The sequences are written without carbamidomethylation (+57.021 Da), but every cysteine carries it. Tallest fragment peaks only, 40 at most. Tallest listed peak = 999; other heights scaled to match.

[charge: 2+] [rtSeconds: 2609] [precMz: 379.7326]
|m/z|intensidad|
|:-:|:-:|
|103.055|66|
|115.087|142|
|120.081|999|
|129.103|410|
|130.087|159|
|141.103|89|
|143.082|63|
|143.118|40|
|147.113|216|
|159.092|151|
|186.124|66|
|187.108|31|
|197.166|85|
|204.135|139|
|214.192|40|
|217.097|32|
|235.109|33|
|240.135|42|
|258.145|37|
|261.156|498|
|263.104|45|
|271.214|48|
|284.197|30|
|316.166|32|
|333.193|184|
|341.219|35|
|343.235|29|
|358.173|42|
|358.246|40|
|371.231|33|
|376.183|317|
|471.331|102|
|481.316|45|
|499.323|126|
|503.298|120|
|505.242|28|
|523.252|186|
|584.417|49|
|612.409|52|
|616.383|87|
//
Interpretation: AALGIWK
Estimated probability: 98%
Alternatives: n/a
Modified residues: none
Formula: C37H59N9O8
Monoisotopic mass: 757.4487 Da
Precursor error: +2.6 ppm
Bond coverage: 4 of 6
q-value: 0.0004
From protein: Uncharacterized protein (HMPREF9195_00637, A0AA87NS27)
Location: 154-160
Annotation:
  115.087 a2+
  129.103 y1-H2O+
  130.087 y1-NH3+
  143.082 b2+
  147.113 y1+
  159.092 immonium W
  284.197 internal LGI
  316.166 y2-NH3+
  333.193 y2+
  503.298 y4+
  616.383 y5+
Probably co-isolated: KILSGLFDGGK [z=3] - y2+ 204.135, y3+ 261.156, y4+ 376.183, b5+ 499.323, y5+ 523.252, b6+ 612.409

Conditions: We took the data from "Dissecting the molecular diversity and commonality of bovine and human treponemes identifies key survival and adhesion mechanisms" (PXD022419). Experimental condition: material: cell pellet. Proteins were proteolysed with trypsin. Spectra from Q Exactive.